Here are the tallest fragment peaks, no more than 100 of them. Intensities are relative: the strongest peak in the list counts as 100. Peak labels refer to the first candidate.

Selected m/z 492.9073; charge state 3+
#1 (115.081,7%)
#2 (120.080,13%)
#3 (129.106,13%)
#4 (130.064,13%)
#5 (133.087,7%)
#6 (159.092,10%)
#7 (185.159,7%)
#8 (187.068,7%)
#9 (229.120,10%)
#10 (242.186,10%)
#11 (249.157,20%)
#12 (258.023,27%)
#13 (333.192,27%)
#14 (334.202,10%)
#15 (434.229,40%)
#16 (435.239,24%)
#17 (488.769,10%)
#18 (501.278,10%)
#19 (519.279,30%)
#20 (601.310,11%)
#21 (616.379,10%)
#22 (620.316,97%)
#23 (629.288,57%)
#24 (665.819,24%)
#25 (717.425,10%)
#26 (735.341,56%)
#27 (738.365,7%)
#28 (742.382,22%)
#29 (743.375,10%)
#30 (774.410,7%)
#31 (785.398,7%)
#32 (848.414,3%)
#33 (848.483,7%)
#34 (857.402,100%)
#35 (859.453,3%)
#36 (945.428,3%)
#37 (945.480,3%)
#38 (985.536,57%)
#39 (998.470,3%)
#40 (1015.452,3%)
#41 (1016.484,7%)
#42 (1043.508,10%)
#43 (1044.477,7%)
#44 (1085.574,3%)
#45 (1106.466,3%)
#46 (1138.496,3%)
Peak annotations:
y3 +SAR	333.192
y4 +T	434.229
y5 +W	620.316
y6 +D	735.341
y7 +I	848.414
b5	629.288
b6 +I	742.382
b7 +D	857.402
y8-H2O	945.428
internal-EV	229.120
W immonium	159.092
Assignment: REEVDIDWTSAR (90%)
PTMs: none; Formula: C62H97N19O23; Monoisotopic mass: 1475.7005 Da; Error: -0.3 ppm; Bond coverage: 5 of 11; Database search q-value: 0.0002; Observed mass: 1475.700 Da; Residues the ladder does not order: R1-D5, S10-R12

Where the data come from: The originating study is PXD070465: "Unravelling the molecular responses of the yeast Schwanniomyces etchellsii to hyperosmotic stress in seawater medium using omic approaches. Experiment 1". Enzyme: trypsin. The measurements were made on TripleTOF 6600+.